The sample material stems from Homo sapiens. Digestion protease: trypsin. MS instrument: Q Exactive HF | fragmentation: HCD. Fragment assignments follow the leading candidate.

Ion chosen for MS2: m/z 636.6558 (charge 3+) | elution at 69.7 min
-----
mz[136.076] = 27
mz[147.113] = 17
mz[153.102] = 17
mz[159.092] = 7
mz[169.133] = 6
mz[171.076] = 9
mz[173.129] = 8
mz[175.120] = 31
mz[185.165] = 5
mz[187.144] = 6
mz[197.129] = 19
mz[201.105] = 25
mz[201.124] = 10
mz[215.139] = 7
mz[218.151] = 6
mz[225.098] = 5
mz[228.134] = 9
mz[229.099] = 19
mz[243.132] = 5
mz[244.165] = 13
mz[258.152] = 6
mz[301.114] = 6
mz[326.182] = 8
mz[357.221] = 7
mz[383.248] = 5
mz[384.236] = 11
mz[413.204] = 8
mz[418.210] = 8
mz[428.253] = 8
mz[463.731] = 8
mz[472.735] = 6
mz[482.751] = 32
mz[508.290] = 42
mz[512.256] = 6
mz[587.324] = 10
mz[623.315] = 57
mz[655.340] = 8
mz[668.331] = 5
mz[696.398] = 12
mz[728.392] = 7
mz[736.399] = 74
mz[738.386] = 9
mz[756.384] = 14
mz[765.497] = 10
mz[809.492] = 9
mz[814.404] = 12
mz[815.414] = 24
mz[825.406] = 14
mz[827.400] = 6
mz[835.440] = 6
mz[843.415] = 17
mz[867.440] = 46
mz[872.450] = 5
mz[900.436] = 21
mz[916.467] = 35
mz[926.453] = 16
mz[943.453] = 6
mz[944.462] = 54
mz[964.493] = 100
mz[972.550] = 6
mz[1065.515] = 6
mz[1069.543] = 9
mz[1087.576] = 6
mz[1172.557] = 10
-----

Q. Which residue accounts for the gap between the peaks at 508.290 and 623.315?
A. The spacing comes out at 115.025. That corresponds to aspartate (D), residue mass 115.027.

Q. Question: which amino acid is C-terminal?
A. R, arginine.

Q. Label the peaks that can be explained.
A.
m/z 175.12: y1 +R
m/z 508.29: y4 +SFV
m/z 623.32: y5 +D
m/z 736.40: y6 +I
m/z 867.44: y7 +M
m/z 964.49: y8 +P
m/z 482.75: y8++
m/z 228.13: b2 +VQ
m/z 384.24: b3 +R
m/z 655.34: b5 +PC(+71.04)
m/z 756.38: b6 +T
m/z 843.42: b7 +S
m/z 944.46: b8 +T
m/z 472.74: b8++
m/z 1172.56: b10 +PM
m/z 825.41: b7-H2O
m/z 413.20: b7-H2O++
m/z 926.45: b8-H2O
m/z 463.73: b8-H2O++
m/z 512.26: b9-H2O++
m/z 728.39: a6
m/z 916.47: a8
m/z 201.11: int(PM-CO)
m/z 229.10: int(PM)

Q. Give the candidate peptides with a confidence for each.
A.
- VQRPC(+71.04)TSTPMIDSFVR (confidence 99%)